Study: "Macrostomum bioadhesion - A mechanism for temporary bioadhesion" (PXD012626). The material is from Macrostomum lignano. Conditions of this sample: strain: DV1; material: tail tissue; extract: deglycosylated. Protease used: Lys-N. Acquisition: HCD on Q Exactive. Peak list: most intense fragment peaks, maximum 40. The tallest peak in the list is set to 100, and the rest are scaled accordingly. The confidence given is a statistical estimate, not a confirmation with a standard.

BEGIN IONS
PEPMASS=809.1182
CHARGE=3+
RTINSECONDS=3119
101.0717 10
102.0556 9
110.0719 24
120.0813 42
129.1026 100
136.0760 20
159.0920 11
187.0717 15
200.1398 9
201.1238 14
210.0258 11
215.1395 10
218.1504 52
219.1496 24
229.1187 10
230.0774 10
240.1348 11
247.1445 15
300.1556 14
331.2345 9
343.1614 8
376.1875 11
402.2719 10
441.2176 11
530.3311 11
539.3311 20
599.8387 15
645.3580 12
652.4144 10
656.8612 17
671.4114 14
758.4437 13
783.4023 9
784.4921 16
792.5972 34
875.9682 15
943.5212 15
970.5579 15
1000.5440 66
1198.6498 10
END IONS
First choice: KEKTALLGELDNLGGQLDQAIKA [confident]
Mods: none
Elemental formula: C105H181N29O36
Calculated mass: 2424.3224 Da
Precursor error: +4.3 ppm
Backbone bonds with an ion: 13 of 22
Order not fixed by the main ion series: K1-L6, G8-E9, L10-D11, G15-Q16, K22-A23
Peak labels: y2 +KA 218.1504 | y3 +I 331.2345 | y4 +A 402.2719 | y5 +Q 530.3311 | y6 +D 645.3580 | y7 +L 758.4437 | y9 +GQ 943.5212 | y10 +G 1000.5440 | b6 671.4114 | b7 +L 784.4921 | b9 +GE 970.5579 | b11++ +LD 599.8387 | b12++ +N 656.8612 | y2-H2O 200.1398 | y2-NH3 201.1238 | b2-H2O 240.1348 | internal LGE 300.1556 | internal LDN 343.1614 | imm(Q) 101.0717 | imm(E) 102.0556